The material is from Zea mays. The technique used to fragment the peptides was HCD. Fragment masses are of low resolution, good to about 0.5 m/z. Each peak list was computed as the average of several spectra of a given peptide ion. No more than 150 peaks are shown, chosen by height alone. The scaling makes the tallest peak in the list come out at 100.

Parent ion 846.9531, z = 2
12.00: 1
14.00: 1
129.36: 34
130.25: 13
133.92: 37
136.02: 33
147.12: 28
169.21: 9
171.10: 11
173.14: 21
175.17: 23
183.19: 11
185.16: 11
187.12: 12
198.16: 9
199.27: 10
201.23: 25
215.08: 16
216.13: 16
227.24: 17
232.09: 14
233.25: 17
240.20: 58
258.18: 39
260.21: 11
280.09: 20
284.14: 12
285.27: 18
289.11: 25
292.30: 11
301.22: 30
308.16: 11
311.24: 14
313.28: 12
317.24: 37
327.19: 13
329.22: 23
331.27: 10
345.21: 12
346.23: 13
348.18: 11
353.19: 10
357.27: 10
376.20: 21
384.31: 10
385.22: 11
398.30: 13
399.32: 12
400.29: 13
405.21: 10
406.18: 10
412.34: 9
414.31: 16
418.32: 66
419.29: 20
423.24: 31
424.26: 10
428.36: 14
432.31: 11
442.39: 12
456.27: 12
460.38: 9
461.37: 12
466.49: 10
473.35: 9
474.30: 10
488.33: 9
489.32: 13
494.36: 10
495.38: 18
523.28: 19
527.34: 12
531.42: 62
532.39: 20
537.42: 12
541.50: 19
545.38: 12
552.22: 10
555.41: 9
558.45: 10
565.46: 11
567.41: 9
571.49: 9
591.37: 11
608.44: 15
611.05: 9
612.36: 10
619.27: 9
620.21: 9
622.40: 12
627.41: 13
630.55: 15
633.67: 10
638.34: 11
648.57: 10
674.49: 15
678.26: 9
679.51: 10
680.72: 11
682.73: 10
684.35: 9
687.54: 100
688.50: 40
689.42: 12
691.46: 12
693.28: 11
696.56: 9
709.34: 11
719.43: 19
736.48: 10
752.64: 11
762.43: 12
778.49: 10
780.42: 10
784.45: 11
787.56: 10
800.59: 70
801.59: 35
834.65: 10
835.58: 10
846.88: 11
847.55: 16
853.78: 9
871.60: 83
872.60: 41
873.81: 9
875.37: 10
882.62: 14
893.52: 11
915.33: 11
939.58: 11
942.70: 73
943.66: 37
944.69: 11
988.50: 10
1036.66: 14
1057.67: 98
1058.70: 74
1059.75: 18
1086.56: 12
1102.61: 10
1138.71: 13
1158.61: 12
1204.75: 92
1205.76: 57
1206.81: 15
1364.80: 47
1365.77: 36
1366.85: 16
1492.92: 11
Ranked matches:
  ISGAC(cam)FDAALGVITGLK | 99%
Mods: carbamidomethylation on C5 | Molecular formula: C75H125N19O23S | Calculated mass: 1691.8916 Da | Intensity explained: 50% | Bond coverage: 15 of 16 | Residues whose order the peaks leave open: I1-S2
Peaks accounted for: 147.12 y1; 173.14 a2; 183.19 b2-H2O; 201.23 b2; 240.20 b3-H2O; 258.18 b3; 260.21 y2; 301.22 a4; 311.24 b4-H2O; 317.24 y3; 329.22 b4; 400.29 y4-H2O; 418.32 y4; 419.29 y4 isotope; 489.32 b5; 531.42 y5; 532.39 y5 isotope; 630.55 y6; 687.54 y7; 688.50 y7 isotope; 800.59 y8; 801.59 y8 isotope; 871.60 y9; 872.60 y9 isotope; 875.37 b9-H2O; 893.52 b9; 942.70 y10; 943.66 y10 isotope; 988.50 b10-H2O; 1057.67 y11; 1058.70 y11 isotope; 1204.75 y12; 1205.76 y12 isotope; 1364.80 y13; 1365.77 y13 isotope; 1492.92 y15